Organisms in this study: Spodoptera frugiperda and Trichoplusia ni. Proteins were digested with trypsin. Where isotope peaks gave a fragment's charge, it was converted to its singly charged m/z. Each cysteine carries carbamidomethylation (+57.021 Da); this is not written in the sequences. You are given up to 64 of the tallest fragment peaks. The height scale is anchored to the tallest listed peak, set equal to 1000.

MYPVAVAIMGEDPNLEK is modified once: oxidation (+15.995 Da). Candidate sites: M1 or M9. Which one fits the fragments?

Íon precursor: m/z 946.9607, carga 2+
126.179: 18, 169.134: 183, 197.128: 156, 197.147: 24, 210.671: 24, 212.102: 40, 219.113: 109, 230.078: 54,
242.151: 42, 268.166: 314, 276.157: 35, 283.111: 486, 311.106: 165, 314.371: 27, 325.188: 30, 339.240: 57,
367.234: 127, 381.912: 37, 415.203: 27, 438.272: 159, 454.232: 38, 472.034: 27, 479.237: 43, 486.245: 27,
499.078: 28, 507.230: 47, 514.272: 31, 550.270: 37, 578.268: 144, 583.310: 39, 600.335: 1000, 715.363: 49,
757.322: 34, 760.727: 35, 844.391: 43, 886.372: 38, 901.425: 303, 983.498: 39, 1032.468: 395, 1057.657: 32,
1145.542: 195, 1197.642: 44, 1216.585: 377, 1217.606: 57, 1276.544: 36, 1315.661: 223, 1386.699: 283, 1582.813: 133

y9 at 1032.468, y11 at 1216.585 and y13 at 1386.699 will fit M1 but will not fit M9. The modification is assigned to M1: M[Oxidation]YPVAVAIMGEDPNLEK.

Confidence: firm, 99%
Assignments: 169.134 (int PV-28), 197.128 (int PV), 212.102 (int PN), 242.151 (int AVA), 268.166 (int PVA), 276.157 (y2), 283.111 (a2), 311.106 (b2), 325.188 (int PNL), 367.234 (int PVAV), 438.272 (int PVAVA), 454.232 (int PNLE), 507.230 (b4), 550.270 (a5), 578.268 (b5), 583.310 (y5-17), 600.335 (y5), 715.363 (y6), 844.391 (y7), 901.425 (y8), 1032.468 (y9), 1145.542 (y10), 1216.585 (y11), 1315.661 (y12), 1386.699 (y13), 1582.813 (y15)